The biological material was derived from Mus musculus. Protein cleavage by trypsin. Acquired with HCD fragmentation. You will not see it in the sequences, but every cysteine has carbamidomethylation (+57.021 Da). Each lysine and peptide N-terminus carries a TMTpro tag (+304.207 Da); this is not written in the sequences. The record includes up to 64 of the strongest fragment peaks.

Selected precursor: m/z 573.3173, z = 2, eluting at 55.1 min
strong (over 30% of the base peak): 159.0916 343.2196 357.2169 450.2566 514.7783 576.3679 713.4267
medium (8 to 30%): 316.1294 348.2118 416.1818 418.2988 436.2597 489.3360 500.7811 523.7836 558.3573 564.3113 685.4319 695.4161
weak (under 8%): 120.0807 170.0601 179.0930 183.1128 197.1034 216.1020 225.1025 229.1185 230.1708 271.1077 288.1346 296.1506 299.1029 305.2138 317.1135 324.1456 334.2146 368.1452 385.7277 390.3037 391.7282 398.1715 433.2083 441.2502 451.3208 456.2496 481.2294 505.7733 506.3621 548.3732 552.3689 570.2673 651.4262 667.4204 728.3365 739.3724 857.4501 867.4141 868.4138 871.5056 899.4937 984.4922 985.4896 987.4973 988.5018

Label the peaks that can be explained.
imm(W)	159.0916
y2-H2O	229.1185
int. WE-CO	288.1346
int. HW-CO	296.1506
whole tag	305.2138
int. WE	316.1294
int. HW	324.1456
b4-H2O++	348.2118
b4++	357.2169
a1	390.3037
b1	418.2988
y3	433.2083
b5-H2O++	441.2502
b5++	450.2566
b2	489.3360
b6-H2O++	505.7733
b6++	514.7783
a3	548.3732
b3-H2O	558.3573
precursor-H2O++	564.3113
y4	570.2673
b3	576.3679
a4	685.4319
b4-H2O	695.4161
b4	713.4267
y6	728.3365

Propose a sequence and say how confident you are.
#1 LASHWEV (prob. 0.99)

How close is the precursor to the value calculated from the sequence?
The mass error is -0.1 ppm, as the calculated m/z is 573.3174.

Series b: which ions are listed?
b1, b2, b3, b4, b5 and b6.

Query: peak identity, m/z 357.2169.
m/z 357.2169: b4++, the first 4 residues (LASH), charge 2+.